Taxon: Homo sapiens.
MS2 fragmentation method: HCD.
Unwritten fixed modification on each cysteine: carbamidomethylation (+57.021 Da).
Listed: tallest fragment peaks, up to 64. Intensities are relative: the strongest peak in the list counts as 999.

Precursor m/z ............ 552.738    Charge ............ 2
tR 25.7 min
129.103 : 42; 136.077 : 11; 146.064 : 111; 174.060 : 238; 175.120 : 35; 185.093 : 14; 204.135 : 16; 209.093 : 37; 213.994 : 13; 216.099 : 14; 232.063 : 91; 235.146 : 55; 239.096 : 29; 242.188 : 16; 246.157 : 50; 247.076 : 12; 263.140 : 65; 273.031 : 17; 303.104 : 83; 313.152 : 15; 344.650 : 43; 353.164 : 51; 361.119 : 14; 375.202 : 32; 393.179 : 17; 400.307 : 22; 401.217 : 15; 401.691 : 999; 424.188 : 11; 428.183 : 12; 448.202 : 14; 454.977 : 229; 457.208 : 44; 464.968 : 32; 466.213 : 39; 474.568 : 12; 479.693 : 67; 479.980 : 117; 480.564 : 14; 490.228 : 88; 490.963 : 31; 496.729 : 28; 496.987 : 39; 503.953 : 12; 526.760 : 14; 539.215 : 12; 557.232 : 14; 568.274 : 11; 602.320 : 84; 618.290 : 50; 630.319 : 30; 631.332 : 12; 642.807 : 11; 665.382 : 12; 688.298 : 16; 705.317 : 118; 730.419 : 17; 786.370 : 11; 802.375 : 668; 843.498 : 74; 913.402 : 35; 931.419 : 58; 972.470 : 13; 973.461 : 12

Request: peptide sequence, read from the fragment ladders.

The precursor at m/z 552.738, charge 2+, has a neutral mass of 1103.461 Da.

Reading the y ions from the C-terminus, with water plus a proton (19.018) as the start:
y1 175.120: +156.102 = R
y2 246.157: +71.037 = A
y3 375.202: +129.045 = E
y4 490.228: +115.026 = D
y5 618.290: +128.062 = Q
y6 705.317: +87.027 = S
y7 802.375: +97.058 = P
y8 931.419: +129.044 = E
Remainder from the last y ion to MH+: 173.05 = M with the terminal +42.01

Series: b; read from: N-terminus; start: a proton (1.007):
b1 174.060: +173.053 = M with the terminal +42.01
b2 303.104: +129.044 = E

Sequence matched: [Acetyl]-MEPSQDEAR (theoretical mass 1103.455 Da).

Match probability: 99%
Fragment matches: 146.064 -> a1, 174.060 -> b1, 175.120 -> y1, 185.093 -> internal PS, 216.099 -> internal SQ, 246.157 -> y2, 303.104 -> b2, 313.152 -> internal PSQ, 344.650 -> y6-NH3(2+), 353.164 -> y6(2+), 375.202 -> y3, 393.179 -> y7-NH3(2+), 401.691 -> y7(2+), 428.183 -> internal PSQD, 457.208 -> y8-H2O(2+), 466.213 -> y8(2+), 490.228 -> y4, 618.290 -> y5, 688.298 -> y6-NH3, 705.317 -> y6, 802.375 -> y7, 913.402 -> y8-H2O, 931.419 -> y8